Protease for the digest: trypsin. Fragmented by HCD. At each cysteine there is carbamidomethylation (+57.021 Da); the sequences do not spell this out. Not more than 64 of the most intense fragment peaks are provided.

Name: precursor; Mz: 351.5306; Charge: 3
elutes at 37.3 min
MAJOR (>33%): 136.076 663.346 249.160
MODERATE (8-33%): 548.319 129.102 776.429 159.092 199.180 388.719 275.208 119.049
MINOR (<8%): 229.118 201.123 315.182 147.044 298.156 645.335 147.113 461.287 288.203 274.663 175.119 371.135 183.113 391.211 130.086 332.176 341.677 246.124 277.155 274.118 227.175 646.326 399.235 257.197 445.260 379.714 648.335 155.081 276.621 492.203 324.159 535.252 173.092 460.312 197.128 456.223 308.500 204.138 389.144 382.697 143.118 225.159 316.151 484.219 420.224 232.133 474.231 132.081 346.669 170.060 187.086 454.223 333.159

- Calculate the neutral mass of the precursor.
  Subtract 1.00728 from the m/z and multiply the result by 3: 1051.570 Da.

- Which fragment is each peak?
  147.113 → y1
275.208 → y2
461.287 → y3
548.319 → y4
274.663 → y4^2
663.346 → y5
332.176 → y5^2
776.429 → y6
388.719 → y6^2
445.260 → y7^2
277.155 → b2
129.102 → y1-H2O
130.086 → y1-NH3
257.197 → y2-H2O
645.335 → y5-H2O
379.714 → y6-H2O^2
249.160 → a2
199.180 → internal IL-CO
201.123 → internal LD-CO
227.175 → internal IL
229.118 → internal LD
246.124 → internal SW-CO
274.118 → internal SW
315.182 → internal WK
316.151 → internal LDS
371.135 → internal DSW-H2O
389.144 → internal DSW
136.076 → immonium Y
159.092 → immonium W

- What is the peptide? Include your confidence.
  YILDSWKK [very high]